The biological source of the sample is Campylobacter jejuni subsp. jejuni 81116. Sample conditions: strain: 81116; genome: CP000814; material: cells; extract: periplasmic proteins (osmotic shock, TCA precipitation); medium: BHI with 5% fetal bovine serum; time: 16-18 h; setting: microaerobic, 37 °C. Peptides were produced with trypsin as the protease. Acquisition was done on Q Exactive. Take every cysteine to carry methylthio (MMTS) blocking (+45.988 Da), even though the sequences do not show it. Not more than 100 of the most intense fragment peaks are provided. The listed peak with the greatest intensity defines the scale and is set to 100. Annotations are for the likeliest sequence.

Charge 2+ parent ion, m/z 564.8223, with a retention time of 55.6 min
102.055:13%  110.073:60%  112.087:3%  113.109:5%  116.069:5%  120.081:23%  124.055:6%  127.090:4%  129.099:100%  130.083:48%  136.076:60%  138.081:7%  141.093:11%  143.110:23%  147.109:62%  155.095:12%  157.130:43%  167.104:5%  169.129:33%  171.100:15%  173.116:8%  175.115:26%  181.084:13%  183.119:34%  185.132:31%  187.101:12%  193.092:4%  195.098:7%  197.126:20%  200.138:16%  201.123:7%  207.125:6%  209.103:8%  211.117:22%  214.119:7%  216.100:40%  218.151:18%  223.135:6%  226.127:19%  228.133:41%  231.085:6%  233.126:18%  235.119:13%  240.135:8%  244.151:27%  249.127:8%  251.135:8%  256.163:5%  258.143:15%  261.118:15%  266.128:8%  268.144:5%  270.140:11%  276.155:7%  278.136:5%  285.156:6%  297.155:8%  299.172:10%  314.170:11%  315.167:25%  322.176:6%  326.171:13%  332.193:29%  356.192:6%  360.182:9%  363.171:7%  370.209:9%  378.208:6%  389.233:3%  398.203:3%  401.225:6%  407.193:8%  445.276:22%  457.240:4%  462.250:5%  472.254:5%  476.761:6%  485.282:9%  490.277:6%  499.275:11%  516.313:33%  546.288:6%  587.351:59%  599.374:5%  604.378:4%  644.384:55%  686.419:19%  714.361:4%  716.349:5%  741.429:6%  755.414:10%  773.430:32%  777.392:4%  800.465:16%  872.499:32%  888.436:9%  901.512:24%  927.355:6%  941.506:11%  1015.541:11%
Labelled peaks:
218.151 → y(2) +AK
332.193 → y(3) +N
445.276 → y(4) +L
516.313 → y(5) +A
587.351 → y(6) +A
686.419 → y(7) +V
800.465 → y(8) +N
901.512 → y(9) +T
1015.541 → y(10) +N
228.133 → b(2) +IN
201.123 → y(2)-NH3
315.167 → y(3)-NH3
499.275 → y(10)-H2O++
200.138 → a(2)
256.163 → int(AAL)
285.156 → int(NVA)
299.172 → int(ALN)
356.192 → int(NVAA)
370.209 → int(AALN)
Best candidate: INTNVAALNAK (confident, 99%)
Modifications: none | Protein: Flagellin A (flaA, P22251) | Protein positions: 5-15 | Organism: Campylobacter jejuni | Order not fixed by the main ion series: A10-K11